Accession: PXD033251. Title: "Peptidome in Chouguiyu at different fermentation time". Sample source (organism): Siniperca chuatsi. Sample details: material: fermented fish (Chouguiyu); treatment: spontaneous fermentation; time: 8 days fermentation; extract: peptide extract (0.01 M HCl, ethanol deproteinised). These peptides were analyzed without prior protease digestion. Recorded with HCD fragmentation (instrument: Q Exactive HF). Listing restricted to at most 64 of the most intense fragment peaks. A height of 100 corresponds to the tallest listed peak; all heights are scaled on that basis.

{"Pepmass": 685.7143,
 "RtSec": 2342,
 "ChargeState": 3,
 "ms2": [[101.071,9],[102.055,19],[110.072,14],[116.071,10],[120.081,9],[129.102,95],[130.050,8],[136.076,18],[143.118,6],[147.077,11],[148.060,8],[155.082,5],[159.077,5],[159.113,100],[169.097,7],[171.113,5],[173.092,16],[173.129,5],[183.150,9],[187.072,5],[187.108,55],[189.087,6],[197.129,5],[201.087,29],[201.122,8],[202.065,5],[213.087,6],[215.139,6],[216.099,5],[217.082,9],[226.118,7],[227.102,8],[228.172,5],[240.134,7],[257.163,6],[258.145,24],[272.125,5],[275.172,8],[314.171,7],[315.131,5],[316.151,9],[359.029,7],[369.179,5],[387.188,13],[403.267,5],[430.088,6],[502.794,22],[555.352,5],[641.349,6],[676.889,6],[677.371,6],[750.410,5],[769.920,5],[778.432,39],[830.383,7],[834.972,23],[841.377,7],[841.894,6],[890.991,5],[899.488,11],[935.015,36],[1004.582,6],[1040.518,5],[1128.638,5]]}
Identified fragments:
| m/z | ion |
|---|---|
| 275.172 | y2 +QK |
| 403.267 | y3 +K |
| 1128.638 | y9 |
| 778.432 | y13²⁺ |
| 834.972 | y14²⁺ +L |
| 899.488 | y15²⁺ +E |
| 935.015 | y16²⁺ +A |
| 187.108 | b2 +SV |
| 258.145 | b3 +A |
| 387.188 | b4 +E |
| 890.991 | b16²⁺ |
| 129.102 | y1-H2O |
| 257.163 | y2-H2O |
| 676.889 | y11-NH3²⁺ |
| 769.920 | y13-NH3²⁺ |
| 169.097 | b2-H2O |
| 240.134 | b3-H2O |
| 369.179 | b4-H2O |
| 159.113 | a2 |
| 143.118 | VA-CO internal |
| 159.077 | GE-CO internal |
| 171.113 | VA internal |
| 173.092 | AE-CO internal |
| 187.072 | GE internal |
| 201.087 | AE internal |
| 228.172 | VK internal |
| 314.171 | AEL internal |
| 315.131 | GEQ internal |
| 101.071 | imm. Q |
| 102.055 | imm. E |
Plausible peptides: {"SVAELGEQIDNLQRVKQK": "90%"}
Elemental formula: C87H151N27O30
Theoretical neutral mass: 2054.1120 Da
Mass error: +4.4 ppm
Bond coverage: 7 of 17
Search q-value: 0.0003
Order not shown by the fragments: S1-V2, G6-I9, D10-V15, Q17-K18